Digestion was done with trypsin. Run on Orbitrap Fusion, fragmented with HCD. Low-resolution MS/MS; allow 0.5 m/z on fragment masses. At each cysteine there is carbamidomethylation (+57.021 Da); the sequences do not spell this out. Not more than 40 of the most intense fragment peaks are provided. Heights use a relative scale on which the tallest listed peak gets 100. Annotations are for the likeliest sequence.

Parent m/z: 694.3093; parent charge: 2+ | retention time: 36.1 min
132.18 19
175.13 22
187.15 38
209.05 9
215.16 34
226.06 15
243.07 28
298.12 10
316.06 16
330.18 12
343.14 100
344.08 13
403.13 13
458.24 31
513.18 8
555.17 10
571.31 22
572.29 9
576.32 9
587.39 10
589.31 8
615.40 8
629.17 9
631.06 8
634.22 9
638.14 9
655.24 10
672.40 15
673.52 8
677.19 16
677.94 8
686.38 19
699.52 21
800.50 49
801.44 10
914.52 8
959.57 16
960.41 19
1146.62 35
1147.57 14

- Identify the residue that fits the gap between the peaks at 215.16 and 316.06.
  Spacing 100.90 -> threonine (T), residue mass 101.05.

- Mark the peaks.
  y1	175.13
a2	187.15
b2	215.16
b3-H2O	298.12
b3	316.06
y4	403.13
y12++	587.39
y6	615.40
y7-NH3	655.24
y7	672.40
y7 isotope	673.52
y10	959.57

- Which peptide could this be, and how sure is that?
  DVTLDGDGPDGNGR
How sure: very high

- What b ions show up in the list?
  b2 and b3.